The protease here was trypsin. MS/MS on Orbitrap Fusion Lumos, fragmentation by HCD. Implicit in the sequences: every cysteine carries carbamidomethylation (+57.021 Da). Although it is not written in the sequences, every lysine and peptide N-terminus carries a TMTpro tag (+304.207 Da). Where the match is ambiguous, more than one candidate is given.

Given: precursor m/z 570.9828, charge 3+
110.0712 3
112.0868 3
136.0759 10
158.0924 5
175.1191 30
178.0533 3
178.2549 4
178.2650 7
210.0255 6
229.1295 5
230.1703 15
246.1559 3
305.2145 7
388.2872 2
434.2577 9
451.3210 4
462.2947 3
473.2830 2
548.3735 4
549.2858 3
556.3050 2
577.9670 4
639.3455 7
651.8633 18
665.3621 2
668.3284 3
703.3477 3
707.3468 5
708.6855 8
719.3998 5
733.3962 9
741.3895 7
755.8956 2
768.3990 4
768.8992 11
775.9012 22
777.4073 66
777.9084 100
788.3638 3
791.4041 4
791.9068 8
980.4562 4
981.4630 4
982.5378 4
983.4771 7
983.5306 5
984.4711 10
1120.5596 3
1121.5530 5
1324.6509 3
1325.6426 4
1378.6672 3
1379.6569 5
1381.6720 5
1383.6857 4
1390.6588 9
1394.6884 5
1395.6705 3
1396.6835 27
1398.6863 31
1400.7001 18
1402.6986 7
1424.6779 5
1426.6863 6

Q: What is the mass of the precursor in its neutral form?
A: 1709.927 Da, from (m/z − 1.00728) × 3.

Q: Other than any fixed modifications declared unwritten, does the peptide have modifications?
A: No.

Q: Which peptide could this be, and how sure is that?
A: EGKTDYYAR
Posterior probability: 0.98
Runners-up: none found

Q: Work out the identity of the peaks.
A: 175.12 y1 | 246.16 y2 | 788.36 y6 | 639.35 y8 2+ | 434.26 b1 | 462.29 b3 2+ | 651.86 b6 2+ | 733.40 b7 2+ | 158.09 y1-NH3 | 229.13 y2-NH3 | 112.09 Imm-R-NH3 | 136.08 Imm-Y | 305.21 whole tag

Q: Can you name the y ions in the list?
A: y1, y2, y6 and y8.